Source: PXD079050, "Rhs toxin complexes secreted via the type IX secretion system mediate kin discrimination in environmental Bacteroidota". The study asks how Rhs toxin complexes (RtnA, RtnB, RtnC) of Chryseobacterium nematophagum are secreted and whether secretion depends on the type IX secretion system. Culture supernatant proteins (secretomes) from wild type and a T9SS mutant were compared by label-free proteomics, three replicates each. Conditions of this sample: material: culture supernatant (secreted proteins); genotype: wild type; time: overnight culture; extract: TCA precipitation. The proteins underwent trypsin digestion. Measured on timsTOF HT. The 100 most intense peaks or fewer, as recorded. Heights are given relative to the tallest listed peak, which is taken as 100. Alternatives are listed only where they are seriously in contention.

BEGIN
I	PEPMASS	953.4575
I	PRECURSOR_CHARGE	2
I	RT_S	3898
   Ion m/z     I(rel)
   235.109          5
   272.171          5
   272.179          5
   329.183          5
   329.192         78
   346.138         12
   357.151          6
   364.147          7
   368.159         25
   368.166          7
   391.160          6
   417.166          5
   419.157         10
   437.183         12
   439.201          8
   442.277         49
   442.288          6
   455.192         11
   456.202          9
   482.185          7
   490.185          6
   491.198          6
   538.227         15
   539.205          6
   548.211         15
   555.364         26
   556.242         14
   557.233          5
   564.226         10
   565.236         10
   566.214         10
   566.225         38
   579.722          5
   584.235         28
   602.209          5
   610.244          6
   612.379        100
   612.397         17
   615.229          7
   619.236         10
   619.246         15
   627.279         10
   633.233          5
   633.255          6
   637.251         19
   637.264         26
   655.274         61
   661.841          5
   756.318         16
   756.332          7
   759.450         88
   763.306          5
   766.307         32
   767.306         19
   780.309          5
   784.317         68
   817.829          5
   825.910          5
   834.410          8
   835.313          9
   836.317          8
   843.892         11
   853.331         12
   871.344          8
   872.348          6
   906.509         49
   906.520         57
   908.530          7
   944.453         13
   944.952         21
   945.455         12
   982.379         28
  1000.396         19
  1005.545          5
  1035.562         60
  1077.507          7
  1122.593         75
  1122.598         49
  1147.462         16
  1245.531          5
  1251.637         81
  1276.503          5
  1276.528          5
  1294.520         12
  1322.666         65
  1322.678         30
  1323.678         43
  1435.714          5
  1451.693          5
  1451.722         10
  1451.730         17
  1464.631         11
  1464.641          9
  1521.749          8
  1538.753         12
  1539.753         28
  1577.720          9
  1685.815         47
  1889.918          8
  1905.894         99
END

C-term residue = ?
That is arginine (R).

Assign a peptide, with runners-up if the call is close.
GYFSEAESEFFGLIGPR
Estimated confidence: 99%

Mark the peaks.
y6+ = 612.379 | p+ = 1905.894 | y7+ = 759.450 | y11+ = 1251.637 | y3+ = 329.192 | y10+ = 1122.593 | b7+ = 784.317 | b6+ = 655.274 | y9+ = 1035.562 | y8+ = 906.520 | y4+ = 442.277 | y15+ = 1685.815 | y12+ 13C = 1323.678 | b5-H2O+ = 566.225 | b7-H2O+ = 766.307 | y12+ = 1322.678 | b5+ = 584.235 | b9-H2O+ = 982.379 | y5+ = 555.364 | b6-H2O+ = 637.264 | b3+ = 368.159 | p-NH3++ = 944.952 | b9+ = 1000.396 | b7-H2O+ 13C = 767.306 | a7+ = 756.318 | b10+ = 1147.462 | a5+ = 556.242 | p-H2O++ = 944.453 | b11+ = 1294.520 | FSE-H2O internal = 346.138 | b4-H2O+ = 437.183 | p-NH3++ 13C = 945.455 | y14+ = 1538.753 | b8-H2O+ = 853.331 | b4+ = 455.192 | b13+ = 1464.631 | y13+ = 1451.722 | a6+ = 627.279 | b14+ = 1577.720 | y15-H2O++ = 834.410 | b8+ = 871.344 | FSE internal = 364.147 | b8+ 13C = 872.348 | y2+ = 272.171 | FS internal = 235.109 | y12++ = 661.841 | b11-H2O+ = 1276.528

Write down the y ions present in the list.
y2, y3, y4, y5, y6, y7, y8, y9, y10, y11, y12, y13, y14 and y15.

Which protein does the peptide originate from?
PorT family protein (D1632_06770, A0A3M7L980), residues 110 to 126 (not unique: other genes encoding it, 1).

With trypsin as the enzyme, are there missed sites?
None were missed.